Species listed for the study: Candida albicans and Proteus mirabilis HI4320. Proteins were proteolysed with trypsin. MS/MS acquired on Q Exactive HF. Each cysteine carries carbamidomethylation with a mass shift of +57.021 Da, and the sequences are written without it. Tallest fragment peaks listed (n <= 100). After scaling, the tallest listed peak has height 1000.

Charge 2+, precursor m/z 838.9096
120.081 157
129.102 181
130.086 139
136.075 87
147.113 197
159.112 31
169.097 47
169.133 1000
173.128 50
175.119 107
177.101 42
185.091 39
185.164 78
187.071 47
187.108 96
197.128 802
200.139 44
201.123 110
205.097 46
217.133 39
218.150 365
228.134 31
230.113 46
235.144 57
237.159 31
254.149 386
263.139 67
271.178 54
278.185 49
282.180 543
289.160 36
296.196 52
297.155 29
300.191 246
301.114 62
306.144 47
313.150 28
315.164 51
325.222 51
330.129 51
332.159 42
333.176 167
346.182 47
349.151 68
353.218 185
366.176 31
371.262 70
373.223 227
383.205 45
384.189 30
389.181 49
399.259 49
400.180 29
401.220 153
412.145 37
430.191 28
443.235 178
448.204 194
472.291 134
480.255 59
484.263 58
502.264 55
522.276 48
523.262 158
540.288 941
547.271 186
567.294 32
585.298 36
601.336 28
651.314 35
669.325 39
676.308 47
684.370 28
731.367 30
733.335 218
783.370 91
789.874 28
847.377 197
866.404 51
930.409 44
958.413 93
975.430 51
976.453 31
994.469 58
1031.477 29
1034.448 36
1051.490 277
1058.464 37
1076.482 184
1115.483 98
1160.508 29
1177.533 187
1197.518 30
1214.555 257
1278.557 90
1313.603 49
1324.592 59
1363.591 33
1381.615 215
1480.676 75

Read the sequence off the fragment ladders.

A neutral mass of 1675.805 Da follows from the precursor at m/z 838.9096 with charge 2+.

y ladder, starting at 19.018 for water plus a proton, read from the C-terminus:
y1 147.113: +128.095 = K
y2 218.150: +71.037 = A
y3 333.176: +115.026 = D
y4 448.204: +115.028 = D
y5 547.271: +99.067 = V
y6 676.308: +129.037 = E
y7 733.335: +57.027 = G
y8 847.377: +114.042 = N
y9 975.430: +128.053 = Q
y10 1076.482: +101.052 = T
y11 1177.533: +101.051 = T
y12 1324.592: +147.059 = F
y13 1381.615: +57.023 = G
y14 1480.676: +99.061 = V
Whole peptide (MH+) minus the last y ion: 196.14 = a gap consistent with P + V

The b series goes from the N-terminus, and its starting value is a proton (1.007):
b2 197.128: +196.121 = a gap consistent with P + V
b3 296.196: +99.068 = V
b4 353.218: +57.022 = G
b6 601.336: +248.118 = a gap consistent with F + T

The steps fix [gap 196.121]VGFTTQNGEVDDAK, where a mass stands for residues that they leave open.

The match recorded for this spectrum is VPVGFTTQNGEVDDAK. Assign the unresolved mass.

196.121 Da is VP, whose residues add up to 196.121.
Peptide mass: 1675.805 Da (calculated).

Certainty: very high, 99%
Peaks accounted for:
- y1, 147.11
- y2, 218.15
- y3, 333.18
- y4, 448.20
- y5, 547.27
- y6, 676.31
- y7, 733.34
- y8, 847.38
- y9, 975.43
- y10, 1076.48
- y11, 1177.53
- y12, 1324.59
- y13, 1381.62
- y14, 1480.68
- b2, 197.13
- b3, 296.20
- b4, 353.22
- b6, 601.34
- y1-H2O, 129.10
- y1-NH3, 130.09
- y2-H2O, 200.14
- y2-NH3, 201.12
- y3-H2O, 315.16
- y4-H2O, 430.19
- y9-NH3, 958.41
- y10-H2O, 1058.46
- y11-NH3, 1160.51
- b3-H2O, 278.19
- b7-H2O, 684.37
- a2, 169.13
- a4, 325.22
- int GF-CO, 177.10
- int GE, 187.07
- int GF, 205.10
- int TQ, 230.11
- int PVG, 254.15
- int NGE, 301.11
- int GFT, 306.14
- int VDD, 330.13
- int NGEV, 400.18
- int PVGF, 401.22
- int PVGFT, 502.26
- imm F, 120.08
Another precursor seems to contribute: VSLVYGQM(ox)NEPPGNR (2+), giving y1 175.12, b2 187.11, y2 289.16, b3 300.19, y3 346.18, b4 399.26, y4 443.24, y5 540.29, y7 783.37, y8 930.41, y10 1115.48, y11 1278.56